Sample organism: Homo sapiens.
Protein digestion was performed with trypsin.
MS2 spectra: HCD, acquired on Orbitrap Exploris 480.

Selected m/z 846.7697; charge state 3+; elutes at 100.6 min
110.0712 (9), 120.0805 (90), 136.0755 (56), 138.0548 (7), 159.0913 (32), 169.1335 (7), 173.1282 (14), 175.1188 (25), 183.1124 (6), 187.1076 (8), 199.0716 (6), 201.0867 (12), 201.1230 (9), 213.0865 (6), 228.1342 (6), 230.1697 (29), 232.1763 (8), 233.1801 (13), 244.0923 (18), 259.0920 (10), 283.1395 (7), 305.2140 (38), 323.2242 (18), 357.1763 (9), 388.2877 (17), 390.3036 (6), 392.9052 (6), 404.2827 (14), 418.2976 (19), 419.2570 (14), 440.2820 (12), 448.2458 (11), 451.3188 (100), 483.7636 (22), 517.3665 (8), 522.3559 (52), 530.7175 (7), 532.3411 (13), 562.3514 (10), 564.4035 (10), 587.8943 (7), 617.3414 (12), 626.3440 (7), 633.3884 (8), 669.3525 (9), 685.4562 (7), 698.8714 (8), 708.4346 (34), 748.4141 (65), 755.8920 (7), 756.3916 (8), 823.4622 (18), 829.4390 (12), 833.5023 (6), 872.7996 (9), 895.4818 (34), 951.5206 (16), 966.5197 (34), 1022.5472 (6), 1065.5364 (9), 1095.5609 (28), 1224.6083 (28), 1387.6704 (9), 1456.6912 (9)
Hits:
1. (tmtpro)-NLTDFAEQ(deam)YSIQDWAK(tmtpro) - 99%
PTMs: a TMTpro tag on the N-terminus, deamidation on Q8 and a TMTpro tag on K16
Elemental formula: C103[13C]14H174N22[15N]4O36
Precursor mass error: -2.5 ppm
Intensity explained: 65%
Bond coverage: 14 of 15
Source protein: Apolipoprotein B-100 (APOB, P04114)
Residues: 2560-2575
Taxon: Homo sapiens
Residues whose order the peaks leave open: S10-I11
Identified fragments: y1 at 451.32, immonium F at 120.08, b4 at 748.41, immonium Y at 136.08, y2 at 522.36, intact tag at 305.21, y3 at 708.43, b6 at 966.52, b5 at 895.48, immonium W at 159.09, b7 at 1095.56, b8 at 1224.61, y4 at 823.46, QD internal at 244.09, y5 at 951.52, SI-CO internal at 173.13, b1 at 419.26, b2 at 532.34, AE internal at 201.09, EQ(deam) internal at 259.09, SI internal at 201.12, b10-H2O at 1456.69, IQD internal at 357.18, b9 at 1387.67, b3 at 633.39, SI-H2O internal at 183.11